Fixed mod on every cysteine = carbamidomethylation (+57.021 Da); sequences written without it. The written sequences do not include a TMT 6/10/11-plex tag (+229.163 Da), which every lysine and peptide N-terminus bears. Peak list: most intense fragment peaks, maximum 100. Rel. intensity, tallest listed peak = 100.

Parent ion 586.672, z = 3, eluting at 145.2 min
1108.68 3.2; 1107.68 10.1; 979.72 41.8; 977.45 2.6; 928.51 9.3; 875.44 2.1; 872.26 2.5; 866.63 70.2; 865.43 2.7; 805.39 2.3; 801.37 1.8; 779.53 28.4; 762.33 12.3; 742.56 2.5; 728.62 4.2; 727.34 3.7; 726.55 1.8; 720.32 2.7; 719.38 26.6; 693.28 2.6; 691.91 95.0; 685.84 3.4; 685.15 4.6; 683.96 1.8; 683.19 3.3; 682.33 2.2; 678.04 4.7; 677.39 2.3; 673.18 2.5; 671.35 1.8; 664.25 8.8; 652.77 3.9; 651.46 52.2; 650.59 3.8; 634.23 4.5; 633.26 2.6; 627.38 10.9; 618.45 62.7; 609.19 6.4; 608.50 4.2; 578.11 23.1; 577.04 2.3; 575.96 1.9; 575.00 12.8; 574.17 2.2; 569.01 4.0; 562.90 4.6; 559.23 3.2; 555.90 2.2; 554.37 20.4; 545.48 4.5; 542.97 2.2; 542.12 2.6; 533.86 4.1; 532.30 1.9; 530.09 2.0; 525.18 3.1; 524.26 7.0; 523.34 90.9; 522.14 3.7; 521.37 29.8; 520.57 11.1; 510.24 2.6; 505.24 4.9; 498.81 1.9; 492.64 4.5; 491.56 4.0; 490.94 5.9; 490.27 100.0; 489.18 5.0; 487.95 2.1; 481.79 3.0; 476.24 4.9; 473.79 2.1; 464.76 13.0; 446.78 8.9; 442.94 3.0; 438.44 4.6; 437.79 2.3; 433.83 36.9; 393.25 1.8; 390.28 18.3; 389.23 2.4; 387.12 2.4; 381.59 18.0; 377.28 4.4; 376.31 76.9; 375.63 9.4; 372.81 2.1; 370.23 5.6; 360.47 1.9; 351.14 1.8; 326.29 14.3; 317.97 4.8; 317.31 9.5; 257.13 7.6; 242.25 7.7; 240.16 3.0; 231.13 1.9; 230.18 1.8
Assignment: VDFQFLQQFK (high)
PTMs: only the fixed ones; Explained intensity: 67%; Backbone bonds with an ion: 6 of 9; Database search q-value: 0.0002; Organism: Paratrimastix pyriformis; Neutral mass: 1756.994 Da; Order taken from the database: V1-Q4
Fragment assignments: y1+ (376.31), y2+ (523.34), y3+ (651.46), y3++ (326.29), y4+ (779.53), y4++ (390.28), y5++ (446.78), y6++ (520.57), b4+ (719.38), b5+ (866.63), b5++ (433.83), b6+ (979.72), b6++ (490.27), b7+ (1107.68), b7++ (554.37), b8++ (618.45), b9++ (691.91), y1+ isotope (377.28), y2+ isotope (524.26), b4+ isotope (720.32), b7+ isotope (1108.68)

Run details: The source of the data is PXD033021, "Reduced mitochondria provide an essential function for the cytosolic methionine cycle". This one is from Paratrimastix pyriformis. Sample details: material: cells; tmt channels: differential centrifugation subcellular fractions (LOPIT). Protein cleavage by trypsin. Mass spectrometer: Orbitrap Fusion. Fragmentation method: CID. Fragment tolerance: 0.5 m/z.